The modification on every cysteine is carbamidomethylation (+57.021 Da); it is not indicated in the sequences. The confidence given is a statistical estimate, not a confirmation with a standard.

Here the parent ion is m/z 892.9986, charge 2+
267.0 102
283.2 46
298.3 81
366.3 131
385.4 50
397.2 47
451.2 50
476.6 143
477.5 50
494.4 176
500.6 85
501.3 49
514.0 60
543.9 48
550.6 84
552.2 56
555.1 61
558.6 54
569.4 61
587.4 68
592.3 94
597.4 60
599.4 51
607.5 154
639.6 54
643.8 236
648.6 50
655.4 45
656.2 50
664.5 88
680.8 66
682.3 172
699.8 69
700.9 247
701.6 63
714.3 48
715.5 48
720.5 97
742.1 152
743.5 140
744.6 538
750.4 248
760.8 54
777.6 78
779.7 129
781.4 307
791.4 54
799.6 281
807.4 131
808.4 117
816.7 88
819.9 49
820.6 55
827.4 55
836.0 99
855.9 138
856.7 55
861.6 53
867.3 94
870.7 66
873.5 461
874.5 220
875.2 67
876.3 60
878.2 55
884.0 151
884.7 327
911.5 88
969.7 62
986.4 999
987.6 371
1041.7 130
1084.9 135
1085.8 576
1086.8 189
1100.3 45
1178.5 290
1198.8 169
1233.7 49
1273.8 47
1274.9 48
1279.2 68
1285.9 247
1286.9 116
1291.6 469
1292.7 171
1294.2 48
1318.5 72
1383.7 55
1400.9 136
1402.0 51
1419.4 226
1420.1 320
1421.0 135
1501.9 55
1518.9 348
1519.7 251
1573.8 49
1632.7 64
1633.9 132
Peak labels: {"267.0": "y2 +NK(+6.02)", "366.3": "y3 +V", "494.4": "y4 +Q", "607.5": "y5 +I", "744.6": "y6 +H", "873.5": "y7 +E", "986.4": "y8 +I", "1085.8": "y9 +V", "1198.8": "y10 +L", "1285.9": "y11 +S", "643.8": "y11^2+", "1400.9": "y12 +D", "700.9": "y12^2+", "750.4": "y13^2+ +V", "385.4": "b4", "587.4": "b6 +DS", "799.6": "b8 +LV", "1041.7": "b10 +IE", "1178.5": "b11 +H", "1291.6": "b12 +I", "1518.9": "b14 +QV", "1632.7": "b15 +N", "969.7": "y8-NH3", "569.4": "b6-H2O", "682.3": "b7-H2O", "781.4": "b8-H2O", "1273.8": "b12-H2O", "1501.9": "b14-NH3", "884.0": "precursor-H2O^2+", "874.5": "y7 iso1", "987.6": "y8 iso1", "1086.8": "y9 iso1", "1286.9": "y11 iso1", "1292.7": "b12 iso1", "1402.0": "y12 iso1", "1519.7": "b14 iso1"}
Peptide: GLDVDSLVIEHIQVNK(+6.02) [0.99]
Elemental formula: C72[13C]6H131N21O26
Matched intensity: 61%
Taxon: Mus musculus

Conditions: This one is from Mus musculus. Recorded for this sample: strain: TtT/GF; material: cultured cells; silac mix: vehicle (light) and TGFβ (heavy); fraction: fraction 4. The protein sample was treated with trypsin for digestion. These spectra were measured on LTQ Orbitrap. Fragment m/z values are accurate only to about 0.5.